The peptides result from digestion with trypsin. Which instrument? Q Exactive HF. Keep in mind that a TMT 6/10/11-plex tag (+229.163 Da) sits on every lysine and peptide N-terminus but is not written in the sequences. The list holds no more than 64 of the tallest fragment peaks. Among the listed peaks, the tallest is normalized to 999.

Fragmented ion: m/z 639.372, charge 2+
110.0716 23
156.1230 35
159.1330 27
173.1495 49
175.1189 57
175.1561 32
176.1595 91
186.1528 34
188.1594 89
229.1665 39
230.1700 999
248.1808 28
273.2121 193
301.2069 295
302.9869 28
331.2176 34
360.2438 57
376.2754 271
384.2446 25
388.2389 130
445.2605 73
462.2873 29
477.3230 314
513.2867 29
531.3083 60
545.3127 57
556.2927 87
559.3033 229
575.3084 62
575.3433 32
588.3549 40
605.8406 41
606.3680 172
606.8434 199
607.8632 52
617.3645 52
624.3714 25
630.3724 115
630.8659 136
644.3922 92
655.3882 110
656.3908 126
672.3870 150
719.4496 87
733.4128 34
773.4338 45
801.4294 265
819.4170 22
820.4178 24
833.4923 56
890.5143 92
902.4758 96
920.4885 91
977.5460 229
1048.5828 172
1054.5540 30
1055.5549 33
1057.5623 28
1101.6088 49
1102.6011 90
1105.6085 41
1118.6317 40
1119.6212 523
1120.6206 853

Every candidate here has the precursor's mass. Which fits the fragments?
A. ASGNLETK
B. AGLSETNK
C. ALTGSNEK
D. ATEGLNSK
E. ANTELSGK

Answer: A (ASGNLETK). Matched fragment ions of the b and y series: 14 for A, 4 for B, 5 for C, 4 for D and 4 for E.

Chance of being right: 99%
Peak identities: 230.1700 -> whole tag, 477.3230 -> y2, 301.2069 -> b1, 376.2754 -> y1, 801.4294 -> b6, 559.3033 -> b4, 977.5460 -> y7, 273.2121 -> a1, 606.3680 -> y3, 672.3870 -> b5, 630.8659 -> precursor-NH3^2+, 388.2389 -> b2, 630.3724 -> precursor-H2O^2+, 902.4758 -> b7, 890.5143 -> y6, 644.3922 -> a5, 719.4496 -> y4, 445.2605 -> b3, 531.3083 -> a4, 360.2438 -> a2, 833.4923 -> y5, 773.4338 -> a6, 588.3549 -> y3-H2O